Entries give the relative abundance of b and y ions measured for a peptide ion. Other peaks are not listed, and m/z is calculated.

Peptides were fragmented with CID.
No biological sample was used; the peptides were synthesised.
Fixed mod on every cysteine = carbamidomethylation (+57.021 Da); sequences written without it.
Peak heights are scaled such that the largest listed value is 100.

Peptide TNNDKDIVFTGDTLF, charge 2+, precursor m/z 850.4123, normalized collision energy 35
279.170 2 y2
330.141 1 b3
380.218 2 y3
401.190 1 b7++
445.168 3 b4
495.245 1 y4
524.259 1 b9++
552.266 7 y5
573.263 3 b5
603.293 2 b11++
628.332 1 y11++
653.314 28 y6
660.807 3 b12++
688.290 7 b6
711.331 37 b13++
742.867 1 y13++
767.873 53 b14++
800.383 76 y7
801.374 70 b7
899.451 22 y8
900.442 100 b8
1012.535 2 y9
1047.510 45 b9
1127.562 1 y10
1148.558 26 b10
1205.580 3 b11
1255.657 2 y11
1320.607 7 b12
1370.684 2 y12
1421.654 8 b13
1484.727 1 y13
1534.738 1 b14

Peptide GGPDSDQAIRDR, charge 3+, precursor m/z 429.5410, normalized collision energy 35
175.119 2 y1
212.103 2 b3
223.627 1 y3++
280.169 1 y4++
290.146 1 y2
315.688 2 y5++
327.130 7 b4
414.162 5 b5
437.230 19 y7++
446.247 1 y3
480.746 59 y8++
499.239 1 b10++
529.189 4 b6
538.260 48 y9++
556.752 2 b11++
559.331 1 y4
586.786 100 y10++
615.297 1 y11++
630.368 1 y5
657.247 1 b7
728.285 1 b8
758.427 1 y6
841.369 1 b9

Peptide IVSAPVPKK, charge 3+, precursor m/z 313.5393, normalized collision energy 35
147.113 1 y1
213.160 19 b2
236.168 1 y4++
284.694 11 y5++
300.192 1 b3
320.213 1 y6++
363.729 100 y7++
371.229 1 b4
372.261 8 y3
396.753 1 b8++
413.263 16 y8++
468.282 3 b5
471.329 1 y4
567.350 1 b6
568.382 4 y5
639.419 1 y6
726.451 1 y7

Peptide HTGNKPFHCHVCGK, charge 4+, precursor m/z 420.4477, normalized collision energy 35
120.061 1 b2++
147.113 1 y1
180.096 1 b5+++
204.134 2 y2
205.593 1 b4++
232.120 9 y4++
239.114 7 b2
254.112 1 y6+++
261.470 29 b7+++
269.640 4 b5++
296.135 1 b3
300.650 9 y5++
307.156 1 b8+++
318.167 2 b6++
348.822 4 y8+++
360.500 2 b9+++
364.165 25 y3
380.665 71 y6++
381.173 71 y9+++
391.701 17 b7++
406.186 32 b10+++
410.178 14 b4
423.871 5 y10+++
439.209 6 b11+++
449.195 18 y7++
460.230 11 b8++
463.233 24 y4
480.892 18 y12+++
492.552 8 b12+++
511.559 27 b13+++
522.729 20 y8++
538.273 11 b5
540.246 4 b9++
571.255 100 y9++
600.292 19 y5
608.775 7 b10++
635.303 2 y10++
635.326 2 b6
760.323 2 y6
771.359 1 y13++
782.394 1 b7
897.382 1 y7
1044.450 1 y8

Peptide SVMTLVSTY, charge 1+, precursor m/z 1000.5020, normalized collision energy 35
283.129 1 y2
318.148 2 b3
370.161 1 y3
419.196 2 b4
469.229 5 y4
532.280 32 b5
582.313 5 y5
631.348 100 b6
683.361 11 y6
718.380 28 b7
814.401 10 y7
819.428 66 b8
913.470 1 y8

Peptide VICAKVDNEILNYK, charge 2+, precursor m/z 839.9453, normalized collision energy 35
310.176 9 y2
373.190 13 b3
424.219 13 y3
444.228 8 b4
447.240 1 y7++
450.734 1 b8++
515.255 1 b9++
537.303 20 y4
554.288 1 y9++
571.797 3 b10++
572.323 8 b5
618.335 7 y10++
628.339 2 b11++
650.387 14 y5
653.854 10 y11++
671.391 22 b6
685.361 3 b12++
733.869 100 y12++
766.893 7 b13++
779.430 6 y6
786.418 20 b7
790.411 18 y13++
893.473 27 y7
900.461 3 b8
1008.500 51 y8
1029.503 10 b9
1107.568 77 y9
1142.587 14 b10
1235.663 28 y10
1255.672 15 b11
1306.700 22 y11
1369.714 11 b12
1466.731 10 y12
1532.778 4 b13

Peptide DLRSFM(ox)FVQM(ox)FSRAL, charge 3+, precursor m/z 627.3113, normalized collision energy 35
180.124 1 y3++
193.113 1 b3++
203.139 9 y2
229.118 23 b2
297.174 4 y5++
310.164 4 b5++
359.240 15 y3
370.692 14 y6++
385.219 9 b3
434.721 15 y7++
446.272 34 y4
457.215 30 b7++
472.251 15 b4
484.255 20 y8++
506.750 64 b8++
570.779 70 b9++
593.341 40 y5
631.307 1 y10++
644.297 55 b10++
704.841 12 y11++
717.831 36 b11++
740.376 43 y6
748.357 8 y12++
761.347 22 b12++
766.355 21 b6
826.408 15 y13++
839.397 100 b13++
868.435 54 y7
874.916 100 b14++
913.424 29 b7
967.503 18 y8
1012.492 15 b8
1114.571 2 y9
1140.551 7 b9
1495.707 1 y12

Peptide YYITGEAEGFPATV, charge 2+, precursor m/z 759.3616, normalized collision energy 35
219.134 2 y2
290.171 1 y3
327.134 4 b2
387.224 39 y4
440.218 6 b3
534.292 3 y5
541.266 3 b4
591.314 12 y6
598.287 1 b5
720.356 10 y7
727.330 27 b6
791.393 22 y8
798.367 11 b7
920.436 1 y9
927.409 20 b8
977.457 5 y10
984.431 5 b9
1078.505 16 y11
1131.499 100 b10
1191.589 1 y12
1228.552 1 b11
1299.589 11 b12
1354.652 1 y13
1400.637 1 b13

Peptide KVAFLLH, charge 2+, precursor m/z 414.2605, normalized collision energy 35
156.077 51 y1
228.171 9 b2
265.160 1 y4++
269.161 12 y2
280.184 1 b5++
299.208 4 b3
300.679 4 y5++
336.726 1 b6++
350.213 1 y6++
382.245 9 y3
446.276 5 b4
529.313 16 y4
559.360 7 b5
600.350 100 y5
672.444 55 b6
699.419 84 y6

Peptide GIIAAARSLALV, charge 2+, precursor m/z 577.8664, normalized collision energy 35
171.113 1 b2
231.170 8 y2
284.197 1 b3
302.207 9 y3
327.208 1 b7++
355.234 1 b4
365.235 1 y7++
370.724 1 b8++
415.292 1 y4
426.271 2 b5
427.266 2 b9++
436.272 1 y9++
462.785 26 b10++
492.814 3 y10++
497.308 3 b6
502.324 2 y5
519.327 100 b11++
549.356 1 y11++
653.409 4 b7
658.425 2 y6
729.462 3 y7
740.441 2 b8
800.499 3 y8
853.525 33 b9
871.536 2 y9
924.562 35 b10
984.620 1 y10
1037.647 3 b11

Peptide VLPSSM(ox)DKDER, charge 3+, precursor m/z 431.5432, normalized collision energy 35
175.119 1 y1
213.160 11 b2
274.145 1 y4++
304.162 1 y2
310.213 1 b3
397.245 1 b4
419.188 1 y3
437.721 1 b8++
448.693 1 y7++
492.209 1 y8++
495.234 1 b9++
540.735 100 y9++
547.283 1 y4
597.277 1 y10++
662.310 1 y5